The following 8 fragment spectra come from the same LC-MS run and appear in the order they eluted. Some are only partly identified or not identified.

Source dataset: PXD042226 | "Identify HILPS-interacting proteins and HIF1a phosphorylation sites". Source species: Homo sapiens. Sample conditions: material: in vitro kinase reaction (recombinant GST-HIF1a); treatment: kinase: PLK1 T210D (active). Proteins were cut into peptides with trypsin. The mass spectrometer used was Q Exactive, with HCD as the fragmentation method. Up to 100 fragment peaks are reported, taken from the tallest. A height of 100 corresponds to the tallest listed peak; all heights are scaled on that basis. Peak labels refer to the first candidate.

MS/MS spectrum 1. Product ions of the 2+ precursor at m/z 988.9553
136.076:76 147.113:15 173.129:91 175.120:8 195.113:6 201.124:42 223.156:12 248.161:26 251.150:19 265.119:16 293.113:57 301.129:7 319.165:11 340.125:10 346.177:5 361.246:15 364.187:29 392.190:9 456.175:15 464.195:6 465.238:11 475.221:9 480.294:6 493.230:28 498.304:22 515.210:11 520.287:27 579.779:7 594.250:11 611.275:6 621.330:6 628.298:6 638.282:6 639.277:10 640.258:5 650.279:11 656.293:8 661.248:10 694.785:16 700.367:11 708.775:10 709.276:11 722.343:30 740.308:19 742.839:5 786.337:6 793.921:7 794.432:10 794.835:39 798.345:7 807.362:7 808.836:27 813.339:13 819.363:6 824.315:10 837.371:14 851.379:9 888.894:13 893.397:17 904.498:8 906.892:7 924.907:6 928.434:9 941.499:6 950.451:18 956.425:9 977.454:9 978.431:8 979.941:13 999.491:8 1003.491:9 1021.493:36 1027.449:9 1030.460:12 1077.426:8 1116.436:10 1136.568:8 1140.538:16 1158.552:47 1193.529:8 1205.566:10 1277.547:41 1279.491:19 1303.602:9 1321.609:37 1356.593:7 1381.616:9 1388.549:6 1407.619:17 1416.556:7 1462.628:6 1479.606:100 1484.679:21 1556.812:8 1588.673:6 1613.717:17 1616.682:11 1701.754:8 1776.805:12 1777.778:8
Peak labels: 147.113 = y_1, 248.161 = y_2, 361.246 = y_3, 498.304 = y_4, 700.367 = y_6, 837.371 = y_7, 950.451 = y_8, 1021.493 = y_9, 1158.552 = y_10, 579.779 = y_10²⁺, 1321.609 = y_11, 1484.679 = y_12, 742.839 = y_12²⁺, 1613.717 = y_13, 807.362 = y_13²⁺, 888.894 = y_14²⁺, 201.124 = b_2, 364.187 = b_3, 493.230 = b_4, 656.293 = b_5, 819.363 = b_6, 1027.449 = b_8, 1140.538 = b_9, 1277.547 = b_10, 639.277 = b_10²⁺, 1479.606 = b_12, 740.308 = b_12²⁺, 808.836 = b_13²⁺, 480.294 = y_4-H2O, 1003.491 = y_9-H2O, 1303.602 = y_11-H2O, 346.177 = b_3-H2O, 475.221 = b_4-H2O, 638.282 = b_5-H2O, 906.892 = b_15-H2O²⁺, 173.129 = a_2, 465.238 = a_4, 628.298 = a_5, 979.941 = precursor-H2O²⁺, 223.156 = internal HL-CO, 251.150 = internal HL, 265.119 = internal YE-CO, 293.113 = internal YE, 301.129 = internal YH, 340.125 = internal SDH, 456.175 = internal YEY, 464.195 = internal YYH, 136.076 = imm. Y
Best candidate: SIYEYYHALDSDHLTK with a sodium ion in place of a proton (+21.982 Da); the site is not settled [0.90]
Organism: Homo sapiens

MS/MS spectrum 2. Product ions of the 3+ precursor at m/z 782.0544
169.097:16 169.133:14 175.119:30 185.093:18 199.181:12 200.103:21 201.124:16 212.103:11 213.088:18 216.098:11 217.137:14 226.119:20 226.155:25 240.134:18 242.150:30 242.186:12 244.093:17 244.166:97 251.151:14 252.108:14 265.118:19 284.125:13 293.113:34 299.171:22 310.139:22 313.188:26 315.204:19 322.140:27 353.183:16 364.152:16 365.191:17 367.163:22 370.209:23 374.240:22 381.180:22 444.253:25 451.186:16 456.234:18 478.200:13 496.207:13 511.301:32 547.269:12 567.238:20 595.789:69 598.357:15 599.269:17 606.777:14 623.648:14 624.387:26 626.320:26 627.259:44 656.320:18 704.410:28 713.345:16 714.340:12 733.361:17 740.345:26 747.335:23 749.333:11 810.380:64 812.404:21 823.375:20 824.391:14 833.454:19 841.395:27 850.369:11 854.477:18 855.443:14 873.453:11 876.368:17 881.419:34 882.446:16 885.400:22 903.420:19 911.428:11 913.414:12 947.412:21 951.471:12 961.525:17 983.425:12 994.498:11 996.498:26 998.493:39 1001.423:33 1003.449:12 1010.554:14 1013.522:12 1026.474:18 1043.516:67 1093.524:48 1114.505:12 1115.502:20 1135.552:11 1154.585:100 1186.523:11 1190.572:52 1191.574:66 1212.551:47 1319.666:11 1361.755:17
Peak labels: 244.166 = y_2, 315.204 = y_3, 444.253 = y_4, 656.320 = y_6, 713.345 = y_7, 1093.524 = y_11, 547.269 = y_11²⁺, 1190.572 = y_12, 595.789 = y_12²⁺, 322.140 = b_3, 913.414 = b_9, 1026.474 = b_10, 1154.585 = b_11, 626.320 = b_12²⁺, 226.155 = y_2-H2O, 998.493 = a_10, 226.119 = internal APG, 242.150 = internal AGI, 284.125 = internal PDA, 299.171 = internal GIQ, 310.139 = internal PPD, 313.188 = internal IQA, 367.163 = internal PGPD, 370.209 = internal AGIQ, 381.180 = internal PPDA, 496.207 = internal PGPDE, 567.238 = internal PGPDEA, 1191.574 = y_12 13C
Best candidate: SAYEAGIQALKPPDAPGPDEAPK and a sodium ion in place of a proton (+21.982 Da), position not fixed by the fragments [0.40]

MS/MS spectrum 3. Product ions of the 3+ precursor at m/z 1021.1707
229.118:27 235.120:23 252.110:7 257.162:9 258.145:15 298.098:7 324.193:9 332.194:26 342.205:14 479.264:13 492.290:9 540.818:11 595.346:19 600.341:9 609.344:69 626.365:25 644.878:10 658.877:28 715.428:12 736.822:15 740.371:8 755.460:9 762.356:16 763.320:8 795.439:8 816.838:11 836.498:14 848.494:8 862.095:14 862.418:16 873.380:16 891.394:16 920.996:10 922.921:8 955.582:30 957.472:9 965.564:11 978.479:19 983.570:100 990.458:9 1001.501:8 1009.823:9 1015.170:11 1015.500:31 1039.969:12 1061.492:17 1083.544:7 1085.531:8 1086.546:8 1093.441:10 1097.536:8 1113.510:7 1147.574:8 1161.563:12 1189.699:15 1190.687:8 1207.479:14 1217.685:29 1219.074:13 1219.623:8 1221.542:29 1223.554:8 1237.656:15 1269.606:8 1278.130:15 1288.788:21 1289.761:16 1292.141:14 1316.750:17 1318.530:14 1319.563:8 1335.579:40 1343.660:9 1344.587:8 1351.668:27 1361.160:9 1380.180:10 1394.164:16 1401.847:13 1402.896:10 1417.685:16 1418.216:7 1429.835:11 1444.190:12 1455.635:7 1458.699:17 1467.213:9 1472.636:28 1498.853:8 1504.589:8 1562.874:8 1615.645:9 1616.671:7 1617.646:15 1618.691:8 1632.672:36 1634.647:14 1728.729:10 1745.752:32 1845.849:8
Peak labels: 332.194 = y_3, 479.264 = y_4, 740.371 = y_6, 891.394 = y_7, 990.458 = y_8, 1061.492 = y_9, 1221.542 = y_10, 1335.579 = y_11, 1472.636 = y_12, 736.822 = y_12²⁺, 1632.672 = y_13, 816.838 = y_13²⁺, 1745.752 = y_14, 873.380 = y_14²⁺, 922.921 = y_15²⁺, 1039.969 = y_17²⁺, 1113.510 = y_18²⁺, 229.118 = b_2, 342.205 = b_3, 626.365 = b_6, 836.498 = b_8, 983.570 = b_9, 492.290 = b_9²⁺, 540.818 = b_10²⁺, 1217.685 = b_11, 609.344 = b_11²⁺, 1316.750 = b_12, 658.877 = b_12²⁺, 1429.835 = b_13, 715.428 = b_13²⁺, 795.439 = b_14²⁺, 920.996 = b_16²⁺, 1161.563 = b_20²⁺, 1292.141 = b_22²⁺, 1394.164 = b_24²⁺, 257.162 = y_2-H2O, 258.145 = y_2-NH3, 1318.530 = y_11-NH3, 1455.635 = y_12-NH3, 1615.645 = y_13-NH3, 1728.729 = y_14-NH3, 1351.668 = y_23-H2O²⁺, 324.193 = b_3-H2O, 965.564 = b_9-H2O, 600.341 = b_11-H2O²⁺, 1401.847 = a_13, 1015.170 = precursor-H2O³⁺, 1015.500 = precursor-NH3³⁺, 235.120 = internal PH, 252.110 = internal HN, 298.098 = internal C(cam)H
Best candidate: EVLAGRPLFPHVLC(cam)HNC(cam)AVEFNFGQK, carrying a sodium ion in place of a proton (+21.982 Da) at an undetermined site [0.90]
Organism: Homo sapiens

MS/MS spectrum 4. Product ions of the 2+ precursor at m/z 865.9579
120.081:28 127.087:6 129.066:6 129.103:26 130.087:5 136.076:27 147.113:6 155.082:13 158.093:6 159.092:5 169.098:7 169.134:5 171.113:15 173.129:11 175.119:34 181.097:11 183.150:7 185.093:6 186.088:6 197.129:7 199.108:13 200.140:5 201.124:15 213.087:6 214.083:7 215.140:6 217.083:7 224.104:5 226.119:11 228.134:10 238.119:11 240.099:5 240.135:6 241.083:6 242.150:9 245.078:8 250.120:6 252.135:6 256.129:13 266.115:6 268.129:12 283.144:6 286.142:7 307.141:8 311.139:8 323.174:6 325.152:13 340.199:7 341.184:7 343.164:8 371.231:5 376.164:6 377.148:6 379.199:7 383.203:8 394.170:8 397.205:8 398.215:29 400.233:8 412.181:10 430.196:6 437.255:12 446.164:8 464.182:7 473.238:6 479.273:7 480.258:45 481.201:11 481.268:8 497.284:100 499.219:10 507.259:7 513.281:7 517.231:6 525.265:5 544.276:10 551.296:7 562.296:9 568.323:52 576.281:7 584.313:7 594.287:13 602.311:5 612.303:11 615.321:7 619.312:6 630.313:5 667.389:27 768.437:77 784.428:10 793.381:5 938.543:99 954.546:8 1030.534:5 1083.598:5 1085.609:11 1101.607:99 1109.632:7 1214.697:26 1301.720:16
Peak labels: none made
Best candidate: no confident match

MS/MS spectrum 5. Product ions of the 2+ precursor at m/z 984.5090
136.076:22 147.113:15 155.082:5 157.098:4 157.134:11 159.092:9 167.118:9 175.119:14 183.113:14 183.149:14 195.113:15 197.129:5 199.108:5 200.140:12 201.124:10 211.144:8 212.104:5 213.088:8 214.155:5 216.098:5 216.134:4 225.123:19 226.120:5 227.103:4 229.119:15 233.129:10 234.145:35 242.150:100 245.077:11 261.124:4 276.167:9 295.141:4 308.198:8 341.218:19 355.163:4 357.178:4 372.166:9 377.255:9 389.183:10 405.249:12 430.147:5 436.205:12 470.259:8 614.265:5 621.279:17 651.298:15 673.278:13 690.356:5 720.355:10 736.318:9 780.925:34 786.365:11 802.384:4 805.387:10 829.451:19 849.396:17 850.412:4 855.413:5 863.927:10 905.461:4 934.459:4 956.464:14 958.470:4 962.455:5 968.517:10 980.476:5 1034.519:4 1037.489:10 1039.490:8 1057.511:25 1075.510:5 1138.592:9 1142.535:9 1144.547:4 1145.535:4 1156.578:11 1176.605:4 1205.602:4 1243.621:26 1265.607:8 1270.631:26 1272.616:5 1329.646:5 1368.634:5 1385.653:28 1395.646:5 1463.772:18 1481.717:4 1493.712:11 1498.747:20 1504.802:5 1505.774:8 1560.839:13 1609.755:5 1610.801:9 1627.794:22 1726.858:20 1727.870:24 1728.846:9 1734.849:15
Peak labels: 147.113 = y_1, 234.145 = y_2, 673.278 = y_6, 786.365 = y_7, 956.464 = y_9, 1057.511 = y_10, 1156.578 = y_11, 1270.631 = y_12, 1385.653 = y_13, 1498.747 = y_14, 1627.794 = y_15, 1726.858 = y_16, 863.927 = y_16²⁺, 242.150 = b_2, 341.218 = b_3, 470.259 = b_4, 1734.849 = b_16, 216.134 = y_2-H2O, 1039.490 = y_10-H2O, 1138.592 = y_11-H2O, 1368.634 = y_13-NH3, 1481.717 = y_14-NH3, 1609.755 = y_15-H2O, 805.387 = y_15-H2O²⁺, 855.413 = y_16-NH3²⁺, 225.123 = b_2-NH3, 214.155 = a_2, 183.113 = internal VT-H2O, 201.124 = internal VT, 216.098 = internal SQ, 229.119 = internal VE, 357.178 = internal QVE, 1727.870 = y_16 13C
Best candidate: LQVELDNVTGLLSQSDSK + a sodium ion in place of a proton (+21.982 Da) (site open) [0.90]
Organism: Homo sapiens

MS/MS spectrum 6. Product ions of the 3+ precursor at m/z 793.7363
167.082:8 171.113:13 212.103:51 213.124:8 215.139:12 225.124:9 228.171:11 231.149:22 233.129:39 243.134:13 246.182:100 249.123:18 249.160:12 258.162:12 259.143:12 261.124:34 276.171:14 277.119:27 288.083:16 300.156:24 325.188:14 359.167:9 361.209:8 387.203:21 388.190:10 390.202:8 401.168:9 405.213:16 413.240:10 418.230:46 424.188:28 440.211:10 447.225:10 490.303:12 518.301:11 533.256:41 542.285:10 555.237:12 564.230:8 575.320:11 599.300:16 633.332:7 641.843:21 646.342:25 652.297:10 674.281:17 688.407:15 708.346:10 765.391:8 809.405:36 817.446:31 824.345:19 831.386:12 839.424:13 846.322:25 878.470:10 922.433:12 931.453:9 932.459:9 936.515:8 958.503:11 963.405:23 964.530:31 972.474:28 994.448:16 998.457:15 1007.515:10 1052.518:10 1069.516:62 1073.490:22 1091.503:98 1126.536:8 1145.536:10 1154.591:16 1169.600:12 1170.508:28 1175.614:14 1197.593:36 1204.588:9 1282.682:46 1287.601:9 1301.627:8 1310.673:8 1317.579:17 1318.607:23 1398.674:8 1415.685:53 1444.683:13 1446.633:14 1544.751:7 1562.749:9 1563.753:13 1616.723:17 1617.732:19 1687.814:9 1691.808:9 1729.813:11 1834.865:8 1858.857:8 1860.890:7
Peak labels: none made
Best candidate: no peptide assigned

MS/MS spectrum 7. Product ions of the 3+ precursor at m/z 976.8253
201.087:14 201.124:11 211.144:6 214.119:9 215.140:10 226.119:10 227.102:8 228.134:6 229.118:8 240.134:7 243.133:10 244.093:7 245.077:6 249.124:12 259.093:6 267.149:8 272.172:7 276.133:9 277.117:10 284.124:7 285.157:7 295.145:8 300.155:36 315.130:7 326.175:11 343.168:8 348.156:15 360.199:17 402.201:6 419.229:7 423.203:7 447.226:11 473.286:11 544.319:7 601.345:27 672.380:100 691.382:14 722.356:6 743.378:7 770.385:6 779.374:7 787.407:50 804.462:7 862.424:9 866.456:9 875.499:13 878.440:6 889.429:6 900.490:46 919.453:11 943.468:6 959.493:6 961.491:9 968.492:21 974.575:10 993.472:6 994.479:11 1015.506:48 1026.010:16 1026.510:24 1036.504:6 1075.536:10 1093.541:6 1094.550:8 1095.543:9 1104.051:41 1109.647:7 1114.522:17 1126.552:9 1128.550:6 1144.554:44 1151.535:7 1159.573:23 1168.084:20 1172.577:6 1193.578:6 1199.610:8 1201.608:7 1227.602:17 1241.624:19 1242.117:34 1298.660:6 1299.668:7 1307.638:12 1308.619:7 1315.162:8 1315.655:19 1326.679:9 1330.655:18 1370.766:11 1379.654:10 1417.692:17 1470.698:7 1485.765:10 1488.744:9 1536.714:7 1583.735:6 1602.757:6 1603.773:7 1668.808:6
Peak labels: none made
Best candidate: unassigned

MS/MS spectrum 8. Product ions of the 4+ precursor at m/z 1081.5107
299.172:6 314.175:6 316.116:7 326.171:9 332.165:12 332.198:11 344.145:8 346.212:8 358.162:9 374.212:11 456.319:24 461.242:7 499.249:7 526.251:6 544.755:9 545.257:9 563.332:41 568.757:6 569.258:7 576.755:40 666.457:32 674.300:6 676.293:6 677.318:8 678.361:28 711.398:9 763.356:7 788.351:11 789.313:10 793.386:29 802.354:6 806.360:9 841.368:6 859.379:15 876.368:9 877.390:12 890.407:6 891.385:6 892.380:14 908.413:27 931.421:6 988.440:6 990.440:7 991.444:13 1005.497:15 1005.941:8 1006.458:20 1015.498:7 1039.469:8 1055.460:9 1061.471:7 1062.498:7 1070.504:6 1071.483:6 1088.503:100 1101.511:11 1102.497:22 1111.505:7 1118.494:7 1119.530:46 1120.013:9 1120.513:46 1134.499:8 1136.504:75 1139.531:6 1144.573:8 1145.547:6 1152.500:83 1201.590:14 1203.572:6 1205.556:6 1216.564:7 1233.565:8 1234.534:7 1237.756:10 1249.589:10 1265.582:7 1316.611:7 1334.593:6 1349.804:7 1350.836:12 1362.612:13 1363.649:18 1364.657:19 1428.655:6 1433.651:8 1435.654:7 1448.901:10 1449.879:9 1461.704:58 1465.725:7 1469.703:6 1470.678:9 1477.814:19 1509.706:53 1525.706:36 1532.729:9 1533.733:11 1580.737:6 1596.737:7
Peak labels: 563.332 = y_4, 678.361 = y_5, 793.386 = y_6, 908.413 = y_7, 1055.460 = y_8, 1152.500 = y_9, 576.755 = y_9²⁺, 1265.582 = y_10, 1428.655 = y_11, 1525.706 = y_12, 763.356 = y_12²⁺, 1596.737 = y_13, 332.198 = b_3, 461.242 = b_4, 677.318 = b_6, 806.360 = b_7, 877.390 = b_8, 1005.497 = b_9, 1119.530 = b_10, 1363.649 = b_12, 1005.941 = b_18²⁺, 1062.498 = b_19²⁺, 1120.013 = b_20²⁺, 890.407 = y_7-H2O, 891.385 = y_7-NH3, 1088.503 = y_9-CH4SO, 1134.499 = y_9-H2O, 544.755 = y_9-CH4SO²⁺, 1201.590 = y_10-CH4SO, 1364.657 = y_11-CH4SO, 1461.704 = y_12-CH4SO, 1470.678 = y_25-H2O²⁺, 788.351 = b_7-H2O, 859.379 = b_8-H2O, 1101.511 = b_10-H2O, 1102.497 = b_10-NH3, 1433.651 = b_13-NH3, 1533.733 = b_14-H2O, 1111.505 = b_20-NH3²⁺, 316.116 = internal AED, 344.145 = internal DLD, 358.162 = internal DLE, 676.293 = internal PFSTQD, 545.257 = y_9-CH4SO²⁺ 13C, 1120.513 = b_20²⁺ 13C
Best candidate: LFAEDTEAKNPFSTQDTDLDLEMLAPYIPM(ox)DDDFQLR picked at isotope +2 [0.95]
Elemental formula: C190H286N44O67S2
Monoisotopic mass: 4319.9766 Da
Intensity explained: 59%
Cleavages seen: 21 of 36
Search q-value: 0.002
Organism: Homo sapiens
Residues whose order the peaks leave open: L1-A3, D5-T6, P11-F12, S13-D18, L21-L24, F34-R37